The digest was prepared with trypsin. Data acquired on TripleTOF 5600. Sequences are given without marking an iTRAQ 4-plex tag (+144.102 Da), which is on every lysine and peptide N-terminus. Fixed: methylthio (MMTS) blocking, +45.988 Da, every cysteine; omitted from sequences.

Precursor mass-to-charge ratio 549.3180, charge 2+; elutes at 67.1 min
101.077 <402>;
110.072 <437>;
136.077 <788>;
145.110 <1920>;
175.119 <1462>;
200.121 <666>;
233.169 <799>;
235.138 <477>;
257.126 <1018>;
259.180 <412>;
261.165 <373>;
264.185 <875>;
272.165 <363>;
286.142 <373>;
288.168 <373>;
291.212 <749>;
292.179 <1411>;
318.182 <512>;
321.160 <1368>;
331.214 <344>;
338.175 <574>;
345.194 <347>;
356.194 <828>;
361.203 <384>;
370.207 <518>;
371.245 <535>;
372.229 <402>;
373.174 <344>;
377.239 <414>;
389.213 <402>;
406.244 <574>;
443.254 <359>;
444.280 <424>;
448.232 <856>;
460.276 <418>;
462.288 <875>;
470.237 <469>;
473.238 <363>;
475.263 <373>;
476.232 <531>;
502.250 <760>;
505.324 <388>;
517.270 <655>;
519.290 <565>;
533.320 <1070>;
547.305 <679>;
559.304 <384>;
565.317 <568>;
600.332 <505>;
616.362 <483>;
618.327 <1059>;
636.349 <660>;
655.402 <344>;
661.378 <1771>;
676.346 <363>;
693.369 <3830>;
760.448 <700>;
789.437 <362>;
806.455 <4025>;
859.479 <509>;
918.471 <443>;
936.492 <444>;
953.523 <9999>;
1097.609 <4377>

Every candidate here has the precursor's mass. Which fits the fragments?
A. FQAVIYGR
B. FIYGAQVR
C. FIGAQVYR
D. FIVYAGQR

FIGAQVYR, choice C. Matched b and y ions: 3 for A, 4 for B, 10 for C and 4 for D.

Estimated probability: 99%
Identified fragments:
m/z 136.077: immonium Y
m/z 145.110: cleaved tag
m/z 175.119: y1
m/z 257.126: internal-GAQ
m/z 264.185: a1
m/z 292.179: b1
m/z 321.160: y2-17
m/z 356.194: internal-GAQV
m/z 370.207: internal-IGAQ
m/z 444.280: b3-18
m/z 462.288: b3
m/z 505.324: a4
m/z 533.320: b4
m/z 565.317: y4
m/z 636.349: y5
m/z 661.378: b5
m/z 676.346: y6-17
m/z 693.369: y6
m/z 760.448: b6
m/z 789.437: y7-17
m/z 806.455: y7